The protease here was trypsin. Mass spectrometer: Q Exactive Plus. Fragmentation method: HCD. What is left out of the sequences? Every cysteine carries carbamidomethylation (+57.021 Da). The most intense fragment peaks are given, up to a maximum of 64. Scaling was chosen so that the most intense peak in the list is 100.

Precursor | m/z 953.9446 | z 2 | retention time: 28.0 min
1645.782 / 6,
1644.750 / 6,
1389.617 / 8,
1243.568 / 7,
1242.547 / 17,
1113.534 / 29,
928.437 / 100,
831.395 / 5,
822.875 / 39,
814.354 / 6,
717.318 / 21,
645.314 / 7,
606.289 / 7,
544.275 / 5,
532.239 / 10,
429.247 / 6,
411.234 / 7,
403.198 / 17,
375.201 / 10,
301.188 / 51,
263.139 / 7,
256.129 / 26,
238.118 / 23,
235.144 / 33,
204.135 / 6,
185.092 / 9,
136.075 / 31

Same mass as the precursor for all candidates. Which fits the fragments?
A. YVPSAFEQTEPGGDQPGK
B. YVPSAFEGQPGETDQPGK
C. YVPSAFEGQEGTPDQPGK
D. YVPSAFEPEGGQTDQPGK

Option B. Matched fragment ions of the b and y series: 10 for A, 13 for B, 11 for C and 11 for D.

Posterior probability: 99%
Peak identities:
- 204.135: y2
- 301.188: y3
- 429.247: y4
- 544.275: y5
- 645.314: y6
- 831.395: y8
- 928.437: y9
- 1113.534: y11
- 1242.547: y12
- 1389.617: y13
- 1644.750: y16
- 822.875: y16²⁺
- 263.139: b2
- 411.234: y4-H2O
- 814.354: y8-NH3
- 235.144: a2
- 185.092: PS internal
- 238.118: PSA-H2O internal
- 256.129: PSA internal
- 403.198: PSAF internal
- 532.239: PSAFE internal
- 136.075: Y immonium